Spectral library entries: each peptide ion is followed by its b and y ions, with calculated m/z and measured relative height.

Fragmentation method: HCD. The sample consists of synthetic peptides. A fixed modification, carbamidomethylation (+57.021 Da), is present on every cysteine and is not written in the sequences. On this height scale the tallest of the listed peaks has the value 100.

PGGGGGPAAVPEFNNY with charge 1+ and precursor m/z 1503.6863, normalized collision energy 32
(212.103 2) b3
(269.124 4) b4
(296.124 3) y2
(326.146 7) b5
(383.167 18) b6
(410.167 2) y3
(480.220 6) b7
(551.257 33) b8
(557.235 6) y4
(622.294 100) b9
(721.363 72) b10
(783.331 38) y6
(818.416 2) b11
(882.399 7) y7
(947.458 3) b12
(1094.526 2) b13
(1121.526 2) y10

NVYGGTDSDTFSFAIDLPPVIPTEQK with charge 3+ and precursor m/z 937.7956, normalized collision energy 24
(214.119 11) b2
(275.171 3) y2
(377.182 4) b3
(456.263 4) y8++
(504.790 87) y9++
(561.332 6) y10++
(602.314 19) y5
(715.398 4) y6
(911.520 11) y8
(1008.572 100) y9
(1010.406 4) b10
(1121.656 7) y10
(1157.475 9) b11
(1236.683 18) y11
(1244.507 6) b12
(1349.767 4) y12
(1391.575 5) b13
(1462.612 8) b14
(1690.723 7) b16
(1803.807 7) b17

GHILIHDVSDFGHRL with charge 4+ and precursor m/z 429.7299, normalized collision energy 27
(132.102 4) y1
(195.088 94) b2
(213.135 29) y3++
(241.645 27) y4++
(288.203 16) y2
(308.172 43) b3
(315.180 83) y5++
(336.203 16) b6++
(372.693 6) y6++
(393.716 46) b7++
(394.860 29) y10+++
(416.209 24) y7++
(421.256 33) b4
(425.262 46) y3
(432.555 13) y11+++
(443.251 16) b8++
(465.743 11) y8++
(470.249 16) y12+++
(482.283 100) y4
(486.767 10) b9++
(507.944 27) y13+++
(523.257 29) y9++
(534.340 22) b5
(544.280 79) b10++
(553.630 1) y14+++
(591.786 38) y10++
(617.814 1) b11++
(629.352 20) y5
(646.325 2) b12++
(648.328 14) y11++
(671.399 3) b6
(704.870 5) y12++
(744.379 9) y6
(786.426 2) b7
(831.411 18) y7
(930.479 3) y8
(1045.506 5) y9
(1087.553 2) b10